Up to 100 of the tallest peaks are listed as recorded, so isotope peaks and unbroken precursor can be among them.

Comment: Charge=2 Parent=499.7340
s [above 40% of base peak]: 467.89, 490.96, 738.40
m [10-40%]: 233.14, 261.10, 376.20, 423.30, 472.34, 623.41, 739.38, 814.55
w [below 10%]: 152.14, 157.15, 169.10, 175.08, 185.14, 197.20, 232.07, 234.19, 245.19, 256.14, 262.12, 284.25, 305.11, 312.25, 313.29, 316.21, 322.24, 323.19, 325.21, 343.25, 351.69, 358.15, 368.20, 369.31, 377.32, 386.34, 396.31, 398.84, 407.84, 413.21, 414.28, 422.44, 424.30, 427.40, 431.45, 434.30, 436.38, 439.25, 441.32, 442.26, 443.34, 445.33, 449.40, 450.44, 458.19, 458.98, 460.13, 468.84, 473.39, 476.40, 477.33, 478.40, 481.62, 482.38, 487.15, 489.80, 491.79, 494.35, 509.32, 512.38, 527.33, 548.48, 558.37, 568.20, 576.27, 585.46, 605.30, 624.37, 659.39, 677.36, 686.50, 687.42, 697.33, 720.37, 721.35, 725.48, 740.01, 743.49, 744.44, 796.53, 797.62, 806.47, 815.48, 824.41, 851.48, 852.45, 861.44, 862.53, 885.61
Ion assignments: y2 at 322.24, y3 at 423.30, y4 at 494.35, y5 at 623.41, y6 at 738.40, y7 at 851.48, b2 at 261.10, b3 at 376.20, b5 at 576.27, b6 at 677.36, y4-H2O at 476.40, y6-H2O at 720.37, a2 at 233.14, precursor-H2O++ at 490.96, b3 13C at 377.32, y3 13C at 424.30, y5 13C at 624.37, y6 13C at 739.38, y7 13C at 852.45
Best match: M(ox)IDEATFR [almost certain]
Formula: C42H67N11O15S | Monoisotopic mass: 997.4539 Da | From protein: CyaY protein (HDF16_002416, A0A7W8E504) | Precursor neutral mass: 997.453 Da

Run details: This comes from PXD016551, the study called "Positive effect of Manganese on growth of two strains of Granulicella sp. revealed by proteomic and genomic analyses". Sample from Granulicella sp. Recorded for this sample: strain: 5B5; genome: CP046444; material: cells (cytosolic protein extract); time: day 4 of growth; medium: PSYL5 medium. The proteins had been digested by trypsin. Spectra were acquired by CID fragmentation; the instrument was LTQ Orbitrap Velos. Fragments were measured at unit resolution, so match them within 0.5 m/z.